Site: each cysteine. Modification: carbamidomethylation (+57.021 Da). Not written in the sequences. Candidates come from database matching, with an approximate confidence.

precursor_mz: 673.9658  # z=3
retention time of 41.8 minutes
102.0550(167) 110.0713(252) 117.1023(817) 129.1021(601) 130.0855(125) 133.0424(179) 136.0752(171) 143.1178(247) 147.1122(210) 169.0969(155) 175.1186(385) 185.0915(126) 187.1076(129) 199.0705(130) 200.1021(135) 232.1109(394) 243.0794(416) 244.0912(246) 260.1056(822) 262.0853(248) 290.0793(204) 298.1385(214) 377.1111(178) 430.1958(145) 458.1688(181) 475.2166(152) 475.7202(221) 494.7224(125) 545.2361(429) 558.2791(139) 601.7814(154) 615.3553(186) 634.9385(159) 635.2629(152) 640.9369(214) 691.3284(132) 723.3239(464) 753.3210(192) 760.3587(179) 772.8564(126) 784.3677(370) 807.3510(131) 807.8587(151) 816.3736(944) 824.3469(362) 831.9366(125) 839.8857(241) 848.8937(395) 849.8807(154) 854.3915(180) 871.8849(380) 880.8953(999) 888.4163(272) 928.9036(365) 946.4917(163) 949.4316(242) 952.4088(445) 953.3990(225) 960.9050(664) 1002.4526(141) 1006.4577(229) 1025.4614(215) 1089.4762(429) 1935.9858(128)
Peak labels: 175.1186: y1 +R; 753.3210: y7; 824.3469: y8 +A; 952.4088: y9 +Q; 1089.4762: y10 +H; 545.2361: y10++; 601.7814: y11++ +I; 723.3239: y13++ +NE; 772.8564: y14++ +V; 816.3736: y15++ +S; 880.8953: y16++ +E; 960.9050: y17++ +C; 260.1056: b2 +VC; 760.3587: y8-CH4SO; 888.4163: y9-CH4SO; 691.3284: y13-CH4SO++; 807.8587: y15-NH3++; 848.8937: y16-CH4SO++; 871.8849: y16-H2O++; 458.1688: b4-H2O; 232.1109: a2; 169.0969: SV-H2O internal; 187.1076: SV internal; 200.1021: QA internal; 244.0912: NE internal; 262.0853: CE-CO internal; 290.0793: CE internal; 377.1111: CES internal; 102.0550: immonium E; 110.0713: immonium H; 133.0424: immonium C(cam)
Proposed peptide: VCESVNEIHQAEM[+15.9949]SGASR, 0.99
Error: -1.5 ppm | Bonds covered: 11 of 17 | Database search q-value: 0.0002 | Order not shown by the fragments: N6-E7, E12-S17

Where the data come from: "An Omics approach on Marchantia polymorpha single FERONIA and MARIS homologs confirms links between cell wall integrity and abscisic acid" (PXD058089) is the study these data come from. The sample under study is from Marchantia polymorpha. Proteins were digested with trypsin. Measured on Q Exactive Plus (HCD).